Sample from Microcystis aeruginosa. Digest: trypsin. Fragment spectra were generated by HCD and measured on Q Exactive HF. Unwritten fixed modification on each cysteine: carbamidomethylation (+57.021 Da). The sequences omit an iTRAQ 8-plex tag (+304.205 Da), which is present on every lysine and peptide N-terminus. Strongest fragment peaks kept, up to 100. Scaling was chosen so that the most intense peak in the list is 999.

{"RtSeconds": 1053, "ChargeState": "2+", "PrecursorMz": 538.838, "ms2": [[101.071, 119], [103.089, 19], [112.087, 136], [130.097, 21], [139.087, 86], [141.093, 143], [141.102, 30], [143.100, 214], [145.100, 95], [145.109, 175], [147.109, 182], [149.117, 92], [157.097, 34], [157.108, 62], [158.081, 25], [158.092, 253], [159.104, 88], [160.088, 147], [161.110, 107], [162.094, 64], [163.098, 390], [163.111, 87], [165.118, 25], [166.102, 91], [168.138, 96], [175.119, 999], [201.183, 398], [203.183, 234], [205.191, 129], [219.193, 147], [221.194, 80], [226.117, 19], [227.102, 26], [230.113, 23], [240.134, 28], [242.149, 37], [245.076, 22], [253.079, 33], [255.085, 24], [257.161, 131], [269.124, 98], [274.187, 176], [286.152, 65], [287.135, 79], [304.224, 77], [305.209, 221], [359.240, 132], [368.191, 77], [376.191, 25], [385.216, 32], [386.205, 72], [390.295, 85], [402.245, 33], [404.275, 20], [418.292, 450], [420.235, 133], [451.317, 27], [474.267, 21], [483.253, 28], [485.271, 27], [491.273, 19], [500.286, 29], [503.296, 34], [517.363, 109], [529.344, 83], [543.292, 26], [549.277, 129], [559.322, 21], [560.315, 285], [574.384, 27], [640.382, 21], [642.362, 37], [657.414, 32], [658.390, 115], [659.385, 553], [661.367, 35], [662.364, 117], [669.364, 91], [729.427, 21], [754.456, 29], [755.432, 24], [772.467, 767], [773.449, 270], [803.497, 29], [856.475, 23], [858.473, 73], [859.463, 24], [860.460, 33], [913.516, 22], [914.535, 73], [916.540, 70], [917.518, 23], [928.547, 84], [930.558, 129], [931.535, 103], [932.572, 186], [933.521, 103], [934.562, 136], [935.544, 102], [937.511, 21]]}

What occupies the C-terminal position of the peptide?
R, that is, arginine.

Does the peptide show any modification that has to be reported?
No.

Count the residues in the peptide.
A total of 7 residues.

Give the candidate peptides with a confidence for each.
- IVGTQVR: 98%

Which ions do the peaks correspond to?
y1+ at 175.119, y6+ at 659.385, b1+ at 418.292, y5+ at 560.315, y1-NH3+ at 158.092, y2+ at 274.187, imm(R-NH3) at 112.087, y2-NH3+ at 257.161, imm(Q) at 101.071, b2+ at 517.363, internal GTQ-H2O at 269.124, a1+ at 390.295, internal GTQ at 287.135, internal VGTQ at 386.205, y1-H2O+ at 157.108, y6-NH3+ at 642.362, y4+ at 503.296, y3+ at 402.245, y3-NH3+ at 385.216, b4-H2O+ at 657.414, b5+ at 803.497, b3+ at 574.384, y5-NH3+ at 543.292

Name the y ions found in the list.
y1, y2, y3, y4, y5 and y6.

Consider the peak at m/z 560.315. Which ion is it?
The ion observed at m/z 560.315 is y5+. It represents the last 5 residues (GTQVR), charge 1+.

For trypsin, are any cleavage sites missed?
It has none.

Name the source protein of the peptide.
DUF3887 domain-containing protein (MAE_35080, B0JMP5), residues 203 to 209.